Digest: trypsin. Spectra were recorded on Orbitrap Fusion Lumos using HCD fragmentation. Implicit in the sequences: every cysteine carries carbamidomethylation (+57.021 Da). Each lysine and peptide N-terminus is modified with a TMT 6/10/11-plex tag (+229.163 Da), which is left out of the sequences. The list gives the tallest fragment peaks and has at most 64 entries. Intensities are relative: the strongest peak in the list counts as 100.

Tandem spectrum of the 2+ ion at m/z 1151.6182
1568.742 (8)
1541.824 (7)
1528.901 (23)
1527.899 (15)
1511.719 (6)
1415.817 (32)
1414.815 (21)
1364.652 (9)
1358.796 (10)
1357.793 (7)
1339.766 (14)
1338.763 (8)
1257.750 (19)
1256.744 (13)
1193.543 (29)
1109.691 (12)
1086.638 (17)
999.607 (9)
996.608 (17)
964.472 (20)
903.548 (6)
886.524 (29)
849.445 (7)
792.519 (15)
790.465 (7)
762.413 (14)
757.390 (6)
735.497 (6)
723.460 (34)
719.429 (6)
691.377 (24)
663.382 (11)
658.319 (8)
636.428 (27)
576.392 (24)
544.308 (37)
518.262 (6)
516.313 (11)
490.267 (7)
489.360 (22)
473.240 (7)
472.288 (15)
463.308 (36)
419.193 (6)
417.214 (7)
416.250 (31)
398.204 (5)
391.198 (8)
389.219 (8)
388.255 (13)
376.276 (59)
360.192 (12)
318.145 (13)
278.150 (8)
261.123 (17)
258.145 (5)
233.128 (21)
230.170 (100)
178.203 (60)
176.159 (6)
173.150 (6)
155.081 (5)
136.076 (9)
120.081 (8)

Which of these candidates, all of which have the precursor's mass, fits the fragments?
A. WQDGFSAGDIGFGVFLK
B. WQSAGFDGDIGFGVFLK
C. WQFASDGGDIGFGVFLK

The answer is WQFASDGGDIGFGVFLK, option C.

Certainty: secure
Marked peaks: 230.17 tag ion, 376.28 y_1, 544.31 b_2, 416.25 b_1, 1193.54 b_9, 636.43 y_3, 691.38 b_3, 489.36 y_2, 964.47 b_6, 996.61 y_7, 792.52 y_5, 762.41 b_4, 388.26 a_1, 1109.69 y_8, 663.38 a_3, 516.31 a_2, 1338.76 y_11, 120.08 F immonium, 849.45 b_5, 735.50 y_4